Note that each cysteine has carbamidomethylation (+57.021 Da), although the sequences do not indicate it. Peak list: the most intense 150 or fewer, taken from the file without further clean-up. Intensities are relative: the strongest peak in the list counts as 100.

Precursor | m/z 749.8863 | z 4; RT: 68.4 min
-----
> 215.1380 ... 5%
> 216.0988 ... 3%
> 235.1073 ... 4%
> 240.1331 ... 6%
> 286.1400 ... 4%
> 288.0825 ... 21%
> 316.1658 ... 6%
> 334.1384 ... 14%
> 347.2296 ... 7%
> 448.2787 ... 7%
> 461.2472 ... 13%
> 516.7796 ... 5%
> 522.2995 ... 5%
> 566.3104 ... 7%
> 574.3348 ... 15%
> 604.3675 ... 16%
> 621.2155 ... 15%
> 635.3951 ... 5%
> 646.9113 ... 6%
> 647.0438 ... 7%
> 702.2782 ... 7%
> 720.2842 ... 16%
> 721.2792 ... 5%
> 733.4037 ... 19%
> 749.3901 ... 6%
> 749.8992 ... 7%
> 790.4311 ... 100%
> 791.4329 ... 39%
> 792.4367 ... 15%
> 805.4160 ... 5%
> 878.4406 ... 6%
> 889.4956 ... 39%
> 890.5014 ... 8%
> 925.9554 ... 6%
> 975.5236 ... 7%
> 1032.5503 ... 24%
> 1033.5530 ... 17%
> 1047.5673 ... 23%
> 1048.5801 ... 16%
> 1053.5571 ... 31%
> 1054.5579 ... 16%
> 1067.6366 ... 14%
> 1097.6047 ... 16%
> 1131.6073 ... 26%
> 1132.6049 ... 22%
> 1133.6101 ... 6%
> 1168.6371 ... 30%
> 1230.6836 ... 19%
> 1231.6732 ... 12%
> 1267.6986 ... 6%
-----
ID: N(+0.98)GDFGEVPGITLGHEGVGVVTAVGEGVTSLK, 90%
Precursor error: +0.7 ppm
Intensity explained: 45%
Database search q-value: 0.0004
Precursor neutral mass: 2995.516 Da
Order not fixed by the main ion series: N1-D3, F4-E6, P8-A22, G26-V27, S29-K31
Explained peaks: 215.1380 [int IT], 286.1400 [int GEV], 288.0825 [b3], 334.1384 [int FGE], 347.2296 [y3], 448.2787 [y4], 604.3675 [y6], 621.2155 [b6], 702.2782 [b7-H2O], 720.2842 [b7], 733.4037 [y7], 790.4311 [y8], 791.4329 [y8 13C], 792.4367 [y8 13C2], 889.4956 [y9], 890.5014 [y9 13C]

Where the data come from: The digestion used trypsin. Fragmentation by HCD; spectra measured on Q Exactive HF.